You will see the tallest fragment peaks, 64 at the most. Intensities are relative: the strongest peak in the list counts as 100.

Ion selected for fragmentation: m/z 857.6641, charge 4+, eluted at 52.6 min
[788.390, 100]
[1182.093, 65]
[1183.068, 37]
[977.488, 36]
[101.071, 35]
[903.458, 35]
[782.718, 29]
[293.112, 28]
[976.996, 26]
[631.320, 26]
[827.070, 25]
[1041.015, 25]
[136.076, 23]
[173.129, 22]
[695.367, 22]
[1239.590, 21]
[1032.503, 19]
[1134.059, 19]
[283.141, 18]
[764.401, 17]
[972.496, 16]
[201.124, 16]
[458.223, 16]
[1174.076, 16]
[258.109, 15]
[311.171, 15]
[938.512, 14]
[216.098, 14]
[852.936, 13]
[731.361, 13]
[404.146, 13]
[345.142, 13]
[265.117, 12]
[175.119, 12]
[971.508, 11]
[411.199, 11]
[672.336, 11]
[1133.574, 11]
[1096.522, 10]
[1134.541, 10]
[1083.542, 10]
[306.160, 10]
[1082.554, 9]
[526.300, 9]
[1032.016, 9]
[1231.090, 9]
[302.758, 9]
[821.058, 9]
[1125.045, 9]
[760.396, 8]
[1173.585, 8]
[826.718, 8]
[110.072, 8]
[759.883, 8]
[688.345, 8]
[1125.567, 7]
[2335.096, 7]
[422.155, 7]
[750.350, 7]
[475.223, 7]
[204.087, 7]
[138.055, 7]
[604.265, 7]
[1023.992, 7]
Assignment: LSQEYESIDPGQQFTWEHSNLE(-h2o)ANKPKNR
Conf.: likely
Other contenders: none close
Neutral mass: 3426.627 Da
Peak annotations: 101.071 imm Q, 110.072 imm H, 136.076 imm Y, 173.129 a2, 175.119 y1, 201.124 b2, 216.098 int. SQ, 258.109 int. QE, 265.117 int. EY-CO, 283.141 int. PGQ, 293.112 int. EY, 311.171 b3-H2O, 345.142 int. SQE, 404.146 int. EYE-H2O, 411.199 int. PGQQ, 422.155 int. EYE, 458.223 b4, 526.300 y9++, 604.265 b5-NH3, 695.367 y12++, 759.883 y13++, 788.390 y20+++, 852.936 y14++, 903.458 y15++, 938.512 y8, 976.996 y16++, 1032.016 y17-H2O++, 1032.503 y17-NH3++, 1041.015 y17++, 1096.522 y18-NH3++, 1125.045 y19-NH3++, 1133.574 y19++, 1173.585 y20-NH3++, 1174.076 y20-NH3++ isotope, 1182.093 y20++, 1231.090 y21-NH3++, 1239.590 y21++

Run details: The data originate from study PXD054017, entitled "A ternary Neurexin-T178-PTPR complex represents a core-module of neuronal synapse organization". Species in the dataset: Mus musculus and Rattus norvegicus. The sample was digested using trypsin.